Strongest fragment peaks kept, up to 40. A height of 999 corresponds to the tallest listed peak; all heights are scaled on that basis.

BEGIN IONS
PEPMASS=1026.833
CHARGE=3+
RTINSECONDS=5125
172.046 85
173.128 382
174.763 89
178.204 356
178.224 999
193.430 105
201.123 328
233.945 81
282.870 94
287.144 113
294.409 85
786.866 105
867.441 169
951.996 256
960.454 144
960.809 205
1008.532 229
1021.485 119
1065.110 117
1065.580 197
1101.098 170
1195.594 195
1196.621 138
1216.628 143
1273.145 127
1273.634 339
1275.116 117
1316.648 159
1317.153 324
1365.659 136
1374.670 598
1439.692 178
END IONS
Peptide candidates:
1) SLMDSDDDALLK[+114.0429]SQHINTLGQFWTTK - 0.85
PTMs: a diglycine remnant of ubiquitin on K12; Bond coverage: 8 of 25; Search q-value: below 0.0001; Protein: Short-chain dehydrogenase/reductase 3 (DHRS3, O75911); Residues: 131-156; Organism: Homo sapiens
Interpreted peaks:
867.441: y7
1195.594: y10
951.996: y15 2+
1008.532: y16 2+
1273.145: y21 2+
1316.648: y22 2+
1439.692: y24 2+
201.123: b2
1365.659: b23 2+
173.128: a2
1317.153: y22 2+ isotope

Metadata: This one is from Homo sapiens. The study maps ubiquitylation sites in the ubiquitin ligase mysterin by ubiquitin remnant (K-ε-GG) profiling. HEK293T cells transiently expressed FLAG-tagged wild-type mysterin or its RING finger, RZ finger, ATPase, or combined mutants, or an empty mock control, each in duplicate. Sample conditions: strain: HEK293T; material: cells; genotype: mysterin RING finger mutant (H4014N) overexpression; extract: K-ε-GG ubiquitin remnant peptide enrichment. Proteins were cut into peptides with trypsin. Mass spectrometer: Orbitrap Fusion Lumos. Fragmentation method: HCD.